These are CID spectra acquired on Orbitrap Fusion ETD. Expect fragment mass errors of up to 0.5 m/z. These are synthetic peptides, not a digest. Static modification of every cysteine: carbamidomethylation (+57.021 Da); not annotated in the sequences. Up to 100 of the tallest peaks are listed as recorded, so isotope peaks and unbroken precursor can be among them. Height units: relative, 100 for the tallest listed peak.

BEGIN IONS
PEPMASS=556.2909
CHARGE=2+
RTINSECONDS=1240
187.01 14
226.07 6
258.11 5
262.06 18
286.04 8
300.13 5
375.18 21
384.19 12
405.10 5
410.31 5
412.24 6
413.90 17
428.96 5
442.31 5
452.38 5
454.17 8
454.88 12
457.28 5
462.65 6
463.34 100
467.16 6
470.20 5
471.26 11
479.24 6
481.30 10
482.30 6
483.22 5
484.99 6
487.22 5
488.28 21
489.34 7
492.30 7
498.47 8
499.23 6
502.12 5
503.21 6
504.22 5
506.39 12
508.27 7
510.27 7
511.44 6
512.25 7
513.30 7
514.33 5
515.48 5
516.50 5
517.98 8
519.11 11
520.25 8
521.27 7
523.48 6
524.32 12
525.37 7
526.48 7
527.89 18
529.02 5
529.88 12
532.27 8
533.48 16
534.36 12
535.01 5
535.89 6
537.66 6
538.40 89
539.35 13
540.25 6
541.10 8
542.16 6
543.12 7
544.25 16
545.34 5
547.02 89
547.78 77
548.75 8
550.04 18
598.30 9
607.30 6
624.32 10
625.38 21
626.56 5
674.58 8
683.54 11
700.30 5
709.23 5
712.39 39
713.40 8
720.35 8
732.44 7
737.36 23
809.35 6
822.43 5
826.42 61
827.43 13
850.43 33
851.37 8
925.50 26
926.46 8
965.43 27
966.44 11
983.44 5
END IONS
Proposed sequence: GEVNSHLLDK, probability 99%
Modifications: none; Elemental formula: C47H78N14O17; Calculated mass: 1110.5669 Da; Precursor neutral mass: 1110.567 Da
Interpreted peaks:
187.01 b2+
258.11 a3+
262.06 y2+
286.04 b3+
375.18 y3+
413.90 y7++
463.34 y8++
471.26 y4-NH3+
487.22 b5+
488.28 y4+
489.34 y4+ isotope
527.89 y9++
547.02 p-H2O++
624.32 b6+
625.38 y5+
626.56 y5+ isotope
712.39 y6+
713.40 y6+ isotope
720.35 b7-NH3+
737.36 b7+
809.35 y7-NH3+
822.43 a8+
826.42 y7+
827.43 y7+ isotope
850.43 b8+
851.37 b8+ isotope
925.50 y8+
926.46 y8+ isotope
965.43 b9+
966.44 b9+ isotope